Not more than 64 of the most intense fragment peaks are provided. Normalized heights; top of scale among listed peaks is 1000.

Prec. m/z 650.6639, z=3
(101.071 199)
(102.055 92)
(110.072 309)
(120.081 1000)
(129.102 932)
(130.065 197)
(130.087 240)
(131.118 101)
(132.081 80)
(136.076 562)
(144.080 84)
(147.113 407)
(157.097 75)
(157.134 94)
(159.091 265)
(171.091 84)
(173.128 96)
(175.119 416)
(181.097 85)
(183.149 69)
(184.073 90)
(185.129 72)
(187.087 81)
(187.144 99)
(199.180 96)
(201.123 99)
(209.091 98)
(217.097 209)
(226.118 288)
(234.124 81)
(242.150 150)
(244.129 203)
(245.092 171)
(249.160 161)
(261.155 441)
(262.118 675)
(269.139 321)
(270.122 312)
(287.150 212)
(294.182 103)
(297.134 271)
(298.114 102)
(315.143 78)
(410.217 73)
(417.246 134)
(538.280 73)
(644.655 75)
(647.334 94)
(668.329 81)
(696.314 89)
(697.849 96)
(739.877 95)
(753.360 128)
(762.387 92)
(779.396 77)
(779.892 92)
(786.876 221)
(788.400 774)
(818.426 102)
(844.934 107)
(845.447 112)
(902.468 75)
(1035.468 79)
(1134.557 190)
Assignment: QWLQEIDRYATEGVNK
Reliability: probable
PTMs: none | Chemical formula: C86H132N24O28 | Intensity explained: 42% | Bond coverage: 6 of 15 | Protein: GTP-binding protein ypt1 (ypt-1, P33723) | Residues: 101-116 | Species: Neurospora crassa | Observed mass: 1948.970 Da
Interpreted peaks:
  129.102 y1-H2O+
  136.076 imm. Y
  261.155 y2+
  147.113 y1+
  297.134 b2-H2O+
  159.091 imm. W
  130.087 y1-NH3+
  786.876 b13-H2O++
  287.150 a2+
  244.129 y2-NH3+
  101.071 a1+
  1134.557 y10-H2O+
  417.246 y4+
  753.360 y13-NH3++
  818.426 y14++
  298.114 b2-NH3+
  697.849 y12++
  647.334 y6+
  102.055 imm. E
  315.143 b2+
  902.468 y15-H2O++
  644.655 precursor-H2O+++
  410.217 b3-H2O+
  538.280 b4-H2O+

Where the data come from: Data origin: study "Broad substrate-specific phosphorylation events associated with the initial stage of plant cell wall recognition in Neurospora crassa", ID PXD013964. Material from Neurospora crassa was analysed. Recorded for this sample: strain: FGSC 2489; genotype: wild type; medium: Vogel's salts, pre-grown on 2% sucrose; treatment: glucomannodextrins; dose: 2 mM; time: 2 minute. The enzyme used for digestion was trypsin. The data come from Q Exactive.